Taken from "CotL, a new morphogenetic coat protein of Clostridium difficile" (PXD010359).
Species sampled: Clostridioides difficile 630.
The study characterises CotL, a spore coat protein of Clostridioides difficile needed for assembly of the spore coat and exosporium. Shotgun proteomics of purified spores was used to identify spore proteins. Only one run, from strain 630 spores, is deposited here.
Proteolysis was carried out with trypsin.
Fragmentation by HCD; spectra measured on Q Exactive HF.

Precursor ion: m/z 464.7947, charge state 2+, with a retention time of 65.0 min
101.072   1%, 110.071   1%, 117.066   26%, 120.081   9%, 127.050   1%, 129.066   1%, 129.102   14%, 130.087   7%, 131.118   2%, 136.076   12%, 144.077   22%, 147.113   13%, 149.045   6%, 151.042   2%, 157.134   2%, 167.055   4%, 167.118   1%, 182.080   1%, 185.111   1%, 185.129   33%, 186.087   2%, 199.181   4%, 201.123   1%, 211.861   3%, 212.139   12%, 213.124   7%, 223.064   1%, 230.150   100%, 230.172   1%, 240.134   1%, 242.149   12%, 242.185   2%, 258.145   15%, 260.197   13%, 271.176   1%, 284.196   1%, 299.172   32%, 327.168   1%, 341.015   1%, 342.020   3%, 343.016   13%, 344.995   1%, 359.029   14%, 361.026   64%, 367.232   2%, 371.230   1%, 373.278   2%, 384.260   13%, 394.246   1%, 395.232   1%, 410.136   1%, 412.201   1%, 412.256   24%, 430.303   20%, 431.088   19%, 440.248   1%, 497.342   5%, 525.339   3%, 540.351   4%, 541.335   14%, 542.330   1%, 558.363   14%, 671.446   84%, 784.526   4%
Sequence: [Carbamidomethyl]-SIIQGIIK (prob. 85%)
Modified residues: carbamidomethylation on the N-terminus
Elemental formula: C42H77N11O12
Calculated monoisotopic mass: 927.5753 Da
Mass error: -0.5 ppm
Backbone bonds with an ion: 7 of 7
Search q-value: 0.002
Assigned peaks:
101.072   1% <immonium Q>, 110.071   1% <?>, 117.066   26% <a1>, 120.081   9% <?>, 127.050   1% <?>, 129.066   1% <?>, 129.102   14% <y1-H2O>, 130.087   7% <y1-NH3>, 131.118   2% <?>, 136.076   12% <?>, 144.077   22% <?>, 147.113   13% <y1>, 149.045   6% <?>, 151.042   2% <?>, 157.134   2% <?>, 167.055   4% <?>, 167.118   1% <?>, 182.080   1% <?>, 185.111   1% <?>, 185.129   33% <?>, 186.087   2% <QG internal>, 199.181   4% <?>, 201.123   1% <?>, 211.861   3% <?>, 212.139   12% <?>, 213.124   7% <?>, 223.064   1% <?>, 230.150   100% <a2>, 230.172   1% <?>, 240.134   1% <b2-H2O>, 242.149   12% <IQ internal>, 242.185   2% <y2-H2O>, 258.145   15% <b2>, 260.197   13% <y2>, 271.176   1% <?>, 284.196   1% <GII internal>, 299.172   32% <IQG internal>, 327.168   1% <?>, 341.015   1% <?>, 342.020   3% <?>, 343.016   13% <?>, 344.995   1% <?>, 359.029   14% <?>, 361.026   64% <?>, 367.232   2% <?>, 371.230   1% <b3>, 373.278   2% <y3>, 384.260   13% <y7-NH3++>, 394.246   1% <?>, 395.232   1% <?>, 410.136   1% <?>, 412.201   1% <?>, 412.256   24% <IIQG internal>, 430.303   20% <y4>, 431.088   19% <?>, 440.248   1% <?>, 497.342   5% <?>, 525.339   3% <?>, 540.351   4% <?>, 541.335   14% <y5-NH3>, 542.330   1% <?>, 558.363   14% <y5>, 671.446   84% <y6>, 784.526   4% <y7>